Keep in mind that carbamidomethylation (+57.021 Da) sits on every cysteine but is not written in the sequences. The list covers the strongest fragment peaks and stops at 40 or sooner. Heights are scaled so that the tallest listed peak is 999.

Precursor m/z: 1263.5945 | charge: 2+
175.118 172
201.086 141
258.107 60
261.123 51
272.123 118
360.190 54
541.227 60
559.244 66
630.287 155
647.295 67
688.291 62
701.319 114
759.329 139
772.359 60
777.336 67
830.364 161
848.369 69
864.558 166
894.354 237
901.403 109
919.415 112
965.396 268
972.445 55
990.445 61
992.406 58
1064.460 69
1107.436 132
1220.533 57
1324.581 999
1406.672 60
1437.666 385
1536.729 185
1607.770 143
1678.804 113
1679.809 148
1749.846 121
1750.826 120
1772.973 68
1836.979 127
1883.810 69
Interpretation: AEAEGATFAAAVLPYVASCNAEDAK [confident]
Calculated mass: 2525.1744 Da
Matched intensity: 72%
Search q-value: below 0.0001
Protein match: Iron starvation induced protein (ISIP2A, B7FYL2)
Residues: 404-428
Measured neutral mass: 2525.174 Da
Assigned peaks: 201.086 b2, 258.107 int AEG, 261.123 int PY, 272.123 b3, 360.190 int PYV, 647.295 y6, 759.329 b8-H2O, 777.336 b8, 830.364 b9-H2O, 848.369 b9, 894.354 y8, 901.403 b10-H2O, 919.415 b10, 965.396 y9, 972.445 b11-H2O, 990.445 b11, 1064.460 y10, 1324.581 y12, 1437.666 y13, 1536.729 y14, 1607.770 y15, 1678.804 y16, 1679.809 y16 isotope, 1749.846 y17

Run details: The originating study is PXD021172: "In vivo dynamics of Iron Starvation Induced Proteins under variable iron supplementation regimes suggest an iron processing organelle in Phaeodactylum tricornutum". The biological source of the sample is Phaeodactylum tricornutum. Experimental condition: material: cells. Protease: trypsin. Instrument | Q Exactive Plus.